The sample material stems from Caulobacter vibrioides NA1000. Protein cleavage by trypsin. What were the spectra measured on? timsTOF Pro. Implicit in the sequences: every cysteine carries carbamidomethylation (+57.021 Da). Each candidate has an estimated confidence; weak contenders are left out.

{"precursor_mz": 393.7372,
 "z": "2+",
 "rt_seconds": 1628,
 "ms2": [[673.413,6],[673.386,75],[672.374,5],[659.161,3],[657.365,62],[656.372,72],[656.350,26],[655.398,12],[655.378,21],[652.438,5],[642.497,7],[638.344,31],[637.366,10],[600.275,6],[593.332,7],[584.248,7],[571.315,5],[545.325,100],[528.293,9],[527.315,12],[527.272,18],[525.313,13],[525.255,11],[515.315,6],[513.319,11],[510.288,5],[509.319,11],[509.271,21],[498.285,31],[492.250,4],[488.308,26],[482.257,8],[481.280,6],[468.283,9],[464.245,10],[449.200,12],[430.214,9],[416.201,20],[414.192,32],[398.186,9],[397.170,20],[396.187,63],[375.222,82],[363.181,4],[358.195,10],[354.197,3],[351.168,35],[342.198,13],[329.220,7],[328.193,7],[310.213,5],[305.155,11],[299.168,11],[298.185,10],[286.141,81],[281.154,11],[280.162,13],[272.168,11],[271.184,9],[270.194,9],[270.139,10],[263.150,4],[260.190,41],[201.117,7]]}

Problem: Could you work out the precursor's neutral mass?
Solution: 785.460 Da, which is the difference m/z − 1.00728 multiplied by 2.

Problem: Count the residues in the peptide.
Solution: The peptide is 7 residues long.

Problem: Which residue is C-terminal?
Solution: Residue: lysine (K).

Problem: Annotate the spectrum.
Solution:
260.19: y2 +LK
375.22: y3 +D
488.31: y4 +L
545.33: y5 +G
673.39: y6 +Q
299.17: b3 +IQG
527.27: b5 +LD
358.20: y3-NH3
527.32: y5-H2O
528.29: y5-NH3
655.38: y6-H2O
656.37: y6-NH3
328.19: y6-H2O++
281.15: b3-H2O
509.27: b5-H2O
286.14: int. GLD
342.20: int. LDL

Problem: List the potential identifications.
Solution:
1) IQGLDLK, 98%